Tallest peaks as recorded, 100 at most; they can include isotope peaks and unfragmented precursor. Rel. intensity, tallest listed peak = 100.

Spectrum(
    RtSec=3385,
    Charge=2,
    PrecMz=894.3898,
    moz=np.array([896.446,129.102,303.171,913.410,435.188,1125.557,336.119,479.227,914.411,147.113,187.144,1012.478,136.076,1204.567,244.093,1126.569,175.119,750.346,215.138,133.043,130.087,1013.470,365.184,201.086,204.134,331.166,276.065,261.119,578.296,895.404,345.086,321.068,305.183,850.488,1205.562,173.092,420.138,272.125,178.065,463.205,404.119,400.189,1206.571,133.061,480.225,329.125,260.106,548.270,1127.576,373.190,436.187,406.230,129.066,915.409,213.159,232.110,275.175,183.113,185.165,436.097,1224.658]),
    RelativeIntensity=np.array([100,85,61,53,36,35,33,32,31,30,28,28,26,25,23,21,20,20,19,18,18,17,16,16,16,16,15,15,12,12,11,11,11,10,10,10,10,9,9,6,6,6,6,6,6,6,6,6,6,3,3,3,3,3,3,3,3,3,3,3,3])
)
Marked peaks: 129.10 [y1-H2O], 913.41 [y7], 435.19 [internal-VYD(+57.02)], 1125.56 [y9], 479.23 [y4], 914.41 [y7 iso1], 147.11 [y1], 1012.48 [y8], 136.08 [imm(Y)], 244.09 [b3], 1126.57 [y9 iso1], 750.35 [y6], 133.04 [imm(C(cam))], 130.09 [y1-NH3], 365.18 [y3], 578.30 [y5], 420.14 [internal-C(+57.02)C(+57.02)V], 404.12 [b4], 548.27 [internal-LVYD(+57.02)], 1127.58 [y9 iso2], 373.19 [internal-C(+57.02)VL], 436.19 [internal-VYD(+57.02) iso1], 129.07 [b2], 915.41 [y7 iso2], 436.10 [internal-DC(+57.02)C(+57.02)]
Top hit: GADC(+57.02)C(+57.02)VLVYD(+57.02)VNSMK [90%]
PTMs: carbamidomethylation on C4, carbamidomethylation on C5 and carbamidomethylation on D10; Molecular formula: C73H118N20O26S3; Theoretical neutral mass: 1786.7688 Da; Matched intensity: 50%; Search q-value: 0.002; Organism: Arabidopsis thaliana

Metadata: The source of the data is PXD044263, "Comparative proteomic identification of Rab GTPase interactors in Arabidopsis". Taxonomy: Arabidopsis thaliana. Conditions of this sample: strain: Col-0; material: roots; treatment: naphthyl acetic acid; dose: 5 µM; time: 3 days after treatment (17 days growth); medium: 0.3x Murashige and Skoog, 1% sucrose, liquid; extract: anti-GFP co-immunoprecipitation of crosslinked microsomes. The enzyme used for digestion was trypsin. The peptides were measured on Q Exactive.